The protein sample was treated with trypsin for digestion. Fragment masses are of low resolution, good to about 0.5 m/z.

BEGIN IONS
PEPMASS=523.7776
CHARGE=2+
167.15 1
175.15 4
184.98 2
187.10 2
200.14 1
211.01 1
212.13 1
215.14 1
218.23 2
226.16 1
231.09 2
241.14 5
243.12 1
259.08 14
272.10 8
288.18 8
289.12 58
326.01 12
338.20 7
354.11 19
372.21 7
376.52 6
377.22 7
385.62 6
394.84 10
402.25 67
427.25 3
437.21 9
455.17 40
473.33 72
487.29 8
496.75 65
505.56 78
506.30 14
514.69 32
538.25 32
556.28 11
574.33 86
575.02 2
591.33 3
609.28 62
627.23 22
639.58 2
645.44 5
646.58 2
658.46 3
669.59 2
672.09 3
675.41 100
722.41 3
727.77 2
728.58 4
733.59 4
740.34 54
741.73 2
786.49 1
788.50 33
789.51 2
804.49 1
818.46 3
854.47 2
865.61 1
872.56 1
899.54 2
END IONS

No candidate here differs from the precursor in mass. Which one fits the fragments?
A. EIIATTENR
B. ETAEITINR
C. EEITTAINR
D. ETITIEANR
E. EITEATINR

Candidate C: EEITTAINR. How many b and y ions match? 7 for A, 6 for B, 13 for C, 4 for D and 9 for E.

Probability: 99%
Matched peaks:
m/z 175.15: y1
m/z 231.09: a2
m/z 241.14: b2-H2O
m/z 259.08: b2
m/z 272.10: y2-NH3
m/z 289.12: y2
m/z 338.20: y6²⁺
m/z 354.11: b3-H2O
m/z 372.21: b3
m/z 394.84: y7²⁺
m/z 402.25: y3
m/z 473.33: y4
m/z 514.69: precursor-H2O²⁺
m/z 556.28: b5-H2O
m/z 574.33: y5
m/z 627.23: b6-H2O
m/z 645.44: b6
m/z 646.58: b6 13C
m/z 658.46: y6-NH3
m/z 675.41: y6
m/z 788.50: y7
m/z 789.51: y7 13C